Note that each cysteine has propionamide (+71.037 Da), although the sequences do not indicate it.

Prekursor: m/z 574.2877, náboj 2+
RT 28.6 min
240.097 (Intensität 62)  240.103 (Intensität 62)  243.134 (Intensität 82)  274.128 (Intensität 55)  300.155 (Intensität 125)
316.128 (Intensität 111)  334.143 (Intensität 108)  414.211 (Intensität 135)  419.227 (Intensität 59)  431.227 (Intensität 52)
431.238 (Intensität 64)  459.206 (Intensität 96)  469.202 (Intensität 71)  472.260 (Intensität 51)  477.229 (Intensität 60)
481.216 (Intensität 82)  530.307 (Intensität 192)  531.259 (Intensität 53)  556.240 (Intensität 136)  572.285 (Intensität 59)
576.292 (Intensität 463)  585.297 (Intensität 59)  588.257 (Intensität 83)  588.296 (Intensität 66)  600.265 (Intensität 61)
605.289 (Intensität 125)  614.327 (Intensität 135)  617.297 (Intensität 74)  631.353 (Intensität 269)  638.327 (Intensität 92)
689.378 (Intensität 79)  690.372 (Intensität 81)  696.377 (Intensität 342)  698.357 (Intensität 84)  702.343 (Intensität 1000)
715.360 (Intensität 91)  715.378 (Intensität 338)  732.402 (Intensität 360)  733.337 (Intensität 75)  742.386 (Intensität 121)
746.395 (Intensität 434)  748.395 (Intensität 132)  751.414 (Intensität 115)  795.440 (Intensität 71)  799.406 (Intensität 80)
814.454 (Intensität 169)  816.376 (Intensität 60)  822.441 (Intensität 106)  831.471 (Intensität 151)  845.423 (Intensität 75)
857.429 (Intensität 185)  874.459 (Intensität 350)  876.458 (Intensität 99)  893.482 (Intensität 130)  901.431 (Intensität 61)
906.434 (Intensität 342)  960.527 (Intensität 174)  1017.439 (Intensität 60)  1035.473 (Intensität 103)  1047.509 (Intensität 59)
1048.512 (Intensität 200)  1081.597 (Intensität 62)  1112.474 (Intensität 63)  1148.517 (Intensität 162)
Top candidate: VCQGIGMVNR [very strong, 99%]
PTMs: only the fixed ones | Intensity explained: 20% | Bond coverage: 5 of 9 | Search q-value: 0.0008 | Organism: Homo sapiens | Observed mass: 1146.561 Da | Residues the ladder does not order: G6-R10
Matched peaks: 576.292 (y5), 689.378 (y6), 746.395 (y7), 874.459 (y8), 1048.512 (y9), 459.206 (b4), 572.285 (b5), 857.429 (y8-NH3)

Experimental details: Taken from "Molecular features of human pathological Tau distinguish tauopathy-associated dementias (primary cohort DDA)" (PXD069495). In terms of species, the sample is from Homo sapiens. Recorded for this sample: material: cerebral cortex; clinical group: chronic traumatic encephalopathy; extract: sarkosyl-insoluble fraction. Protein cleavage by trypsin. MS instrument: timsTOF Pro.